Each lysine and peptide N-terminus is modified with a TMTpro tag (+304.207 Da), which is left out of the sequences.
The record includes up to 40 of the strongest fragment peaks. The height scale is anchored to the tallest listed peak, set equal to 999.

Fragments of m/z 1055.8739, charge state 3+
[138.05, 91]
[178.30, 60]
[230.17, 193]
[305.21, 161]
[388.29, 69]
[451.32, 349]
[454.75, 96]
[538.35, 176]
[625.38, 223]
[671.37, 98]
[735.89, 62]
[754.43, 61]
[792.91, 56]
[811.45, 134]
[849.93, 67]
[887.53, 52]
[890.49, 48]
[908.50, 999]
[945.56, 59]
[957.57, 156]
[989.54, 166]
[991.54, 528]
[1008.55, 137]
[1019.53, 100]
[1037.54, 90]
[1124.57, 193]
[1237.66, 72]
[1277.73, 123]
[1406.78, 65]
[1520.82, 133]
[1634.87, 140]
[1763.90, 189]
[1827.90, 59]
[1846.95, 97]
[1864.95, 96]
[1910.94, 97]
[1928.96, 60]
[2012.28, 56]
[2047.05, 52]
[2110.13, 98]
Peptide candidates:
1. M[Oxidation]KVENDENNETLSEPGESSK: firm
Mass error: +1.1 ppm
Explained intensity: 69%
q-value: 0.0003
Species: Mus musculus
Measured neutral mass: 3164.600 Da
Residues the ladder does not order: M1-D6
Peak annotations:
305.21 → intact tag
451.32 → y1
454.75 → y6++
538.35 → y2
625.38 → y3
671.37 → b6++
735.89 → b7++
754.43 → y4
792.91 → b8++
811.45 → y5
849.93 → b9++
890.49 → y6-H2O
908.50 → y6
1019.53 → y7-H2O
1037.54 → y7
1124.57 → y8
1237.66 → y9
1277.73 → b6-CH4SO
1406.78 → b7-CH4SO
1520.82 → b8-CH4SO
1634.87 → b9-CH4SO
1763.90 → b10-CH4SO
1827.90 → b10
1864.95 → b11-CH4SO
1910.94 → b11-H2O
1928.96 → b11

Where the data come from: The sample derives from Mus musculus. Experimental condition: strain: C57BL/6J; genotype: wild type; mixed in run: ages 6, 15, 24 and 30 months. Proteins were subjected to digestion with trypsin. Run on Orbitrap Fusion Lumos.